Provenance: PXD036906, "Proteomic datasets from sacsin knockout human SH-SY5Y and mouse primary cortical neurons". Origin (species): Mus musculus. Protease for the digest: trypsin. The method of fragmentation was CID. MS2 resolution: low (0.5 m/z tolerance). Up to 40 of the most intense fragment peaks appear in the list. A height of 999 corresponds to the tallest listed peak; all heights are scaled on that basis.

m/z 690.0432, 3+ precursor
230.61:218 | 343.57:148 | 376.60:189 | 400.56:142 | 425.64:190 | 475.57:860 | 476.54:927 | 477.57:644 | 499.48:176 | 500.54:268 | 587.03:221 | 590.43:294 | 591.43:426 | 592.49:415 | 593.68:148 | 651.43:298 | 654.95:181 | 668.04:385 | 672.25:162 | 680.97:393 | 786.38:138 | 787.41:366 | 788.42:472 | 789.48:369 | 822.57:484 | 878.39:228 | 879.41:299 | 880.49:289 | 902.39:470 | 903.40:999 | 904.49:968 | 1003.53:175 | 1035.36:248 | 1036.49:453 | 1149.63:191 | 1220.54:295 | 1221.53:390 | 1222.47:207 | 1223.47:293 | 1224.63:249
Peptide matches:
1. [+229.1629]-RAPAFLSAEEVQDHLR (90%)
Modified residues: a TMT 6/10/11-plex tag on the N-terminus
Formula: C88[13C]4H147N26[15N]O27
Calculated monoisotopic mass: 2067.1064 Da
Precursor error: +0.6 ppm
Share of listed intensity explained: 11%
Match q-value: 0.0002
Organism: Mus musculus
Residues the ladder does not order: R1-E9, V11-D13, H14-R16
What each peak is:
ion	m/z
b9 2+	587.03
b10 2+	651.43
b13 2+	822.57
y7-H2O	878.39
y7-NH3	879.41